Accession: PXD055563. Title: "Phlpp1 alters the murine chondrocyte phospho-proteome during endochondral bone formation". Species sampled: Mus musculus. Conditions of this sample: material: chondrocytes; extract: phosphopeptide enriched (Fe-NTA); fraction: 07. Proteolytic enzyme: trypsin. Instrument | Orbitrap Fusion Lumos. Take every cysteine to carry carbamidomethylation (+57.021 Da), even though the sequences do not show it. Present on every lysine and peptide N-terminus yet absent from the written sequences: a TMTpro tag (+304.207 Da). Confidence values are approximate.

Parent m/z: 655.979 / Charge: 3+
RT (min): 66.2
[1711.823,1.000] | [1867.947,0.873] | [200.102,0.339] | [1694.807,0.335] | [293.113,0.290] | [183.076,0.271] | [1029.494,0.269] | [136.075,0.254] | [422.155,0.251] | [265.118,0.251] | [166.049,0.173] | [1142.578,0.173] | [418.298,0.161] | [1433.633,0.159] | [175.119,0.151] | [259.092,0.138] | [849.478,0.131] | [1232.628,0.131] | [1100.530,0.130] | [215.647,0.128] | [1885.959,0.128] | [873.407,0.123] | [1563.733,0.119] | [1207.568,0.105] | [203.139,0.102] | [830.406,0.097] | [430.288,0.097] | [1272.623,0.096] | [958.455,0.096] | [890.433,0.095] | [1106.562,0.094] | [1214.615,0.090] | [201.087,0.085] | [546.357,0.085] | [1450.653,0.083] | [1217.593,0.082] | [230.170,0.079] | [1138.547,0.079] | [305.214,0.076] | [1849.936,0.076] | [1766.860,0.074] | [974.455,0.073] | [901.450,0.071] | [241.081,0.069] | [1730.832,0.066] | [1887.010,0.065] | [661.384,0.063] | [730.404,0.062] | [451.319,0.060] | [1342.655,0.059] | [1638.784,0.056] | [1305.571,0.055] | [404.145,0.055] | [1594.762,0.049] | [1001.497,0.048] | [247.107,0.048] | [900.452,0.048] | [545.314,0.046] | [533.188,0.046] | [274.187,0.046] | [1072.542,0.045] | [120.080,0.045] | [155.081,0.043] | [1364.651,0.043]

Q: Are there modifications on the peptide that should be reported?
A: The answer is yes: phosphorylation on S4.

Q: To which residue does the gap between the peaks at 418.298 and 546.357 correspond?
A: Delta = 128.059; match: glutamine (Q) (residue mass 128.059).

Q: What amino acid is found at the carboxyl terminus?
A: R (arginine).

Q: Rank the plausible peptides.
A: IQDS[Phospho]FTSEEDRVR (confident)

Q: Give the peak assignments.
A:
- 418.298: b1
- 175.119: y1
- 215.647: y3 2+
- 873.407: y7-NH3
- 1207.568: y10-H3PO4
- 430.288: y3
- 890.433: y7
- 546.357: b2
- 1450.653: y12-H3PO4
- 1138.547: y9
- 305.214: whole tag
- 974.455: y8-NH3
- 661.384: b3
- 730.404: b4-H3PO4
- 1594.762: b11-H3PO4
- 545.314: y4
- 274.187: y2
- 120.080: Imm-F